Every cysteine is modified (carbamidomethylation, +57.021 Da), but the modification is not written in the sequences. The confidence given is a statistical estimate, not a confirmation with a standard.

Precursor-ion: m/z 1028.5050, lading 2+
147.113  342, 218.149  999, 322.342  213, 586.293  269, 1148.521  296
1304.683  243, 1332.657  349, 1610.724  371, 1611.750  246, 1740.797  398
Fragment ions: [(147.113, "y1 +K"), (218.149, "y2 +A"), (586.293, "b6"), (1148.521, "b11"), (1332.657, "b13 +IA"), (1610.724, "b15 +YD")]
Interpretation: VSADRGWTSTSIAYDEVAK
Est. probability: 90%
Modifications: none; Molecular formula: C89H138N24O32; Theoretical neutral mass: 2054.9909 Da; Intensity explained: 70%; Bonds covered: 6 of 18; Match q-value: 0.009; Source protein: Elongation factor Tu (tuf, A0A1I7ND00); Residues: 35-53; Order not fixed by the main ion series: V1-G6, W7-S11, I12-A13, Y14-D15, E16-V17

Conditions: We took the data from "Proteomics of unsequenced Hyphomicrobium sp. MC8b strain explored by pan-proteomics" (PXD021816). Sample origin: Hyphomicrobium sp. MC8b. Experimental condition: strain: MC8b; material: cells; medium: mineral minimal medium; time: exponential phase; genome: PRJEB40967. The protease here was trypsin. Mass spectrometer: Q Exactive HF.